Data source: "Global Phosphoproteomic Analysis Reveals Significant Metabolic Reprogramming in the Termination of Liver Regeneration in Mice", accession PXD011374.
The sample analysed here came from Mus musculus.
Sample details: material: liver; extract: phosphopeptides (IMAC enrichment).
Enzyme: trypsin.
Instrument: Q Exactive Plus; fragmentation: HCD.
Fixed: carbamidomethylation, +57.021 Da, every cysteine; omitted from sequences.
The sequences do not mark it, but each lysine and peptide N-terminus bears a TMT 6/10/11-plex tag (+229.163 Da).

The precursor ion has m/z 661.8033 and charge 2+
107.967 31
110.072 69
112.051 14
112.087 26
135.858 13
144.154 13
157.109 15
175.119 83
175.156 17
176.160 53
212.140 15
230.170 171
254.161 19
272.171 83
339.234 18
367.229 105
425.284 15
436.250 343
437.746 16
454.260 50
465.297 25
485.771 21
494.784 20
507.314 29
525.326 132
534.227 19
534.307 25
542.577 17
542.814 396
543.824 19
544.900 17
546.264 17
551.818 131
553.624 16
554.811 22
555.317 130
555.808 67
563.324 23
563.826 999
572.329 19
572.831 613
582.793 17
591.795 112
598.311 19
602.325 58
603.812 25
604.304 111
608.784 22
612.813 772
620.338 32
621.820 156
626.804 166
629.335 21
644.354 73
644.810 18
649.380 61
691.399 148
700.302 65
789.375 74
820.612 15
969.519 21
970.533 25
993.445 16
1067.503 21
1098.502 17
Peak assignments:
175.119 y1
272.171 y2
525.326 y4
789.375 y6
367.229 b1
534.227 b2
157.109 y1-H2O
254.161 y2-H2O
507.314 y4-H2O
691.399 y6-H3PO4
436.250 b2-H3PO4
700.302 b4-H3PO4
339.234 a1
612.813 prec-H3PO4²⁺
110.072 H immonium
112.087 R-NH3 immonium
230.170 tag ion
Proposed sequence: HS(+79.97)PS(+79.97)PRPR
How sure: 0.99
Other contenders: -
Precursor error: +1.8 ppm | Explained intensity: 36% | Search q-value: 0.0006 | Protein: Serine/arginine repetitive matrix protein 1 (Srrm1, Q52KI8) | Residues: 701-708 | Order not shown by the fragments: P3-S4, P5-R6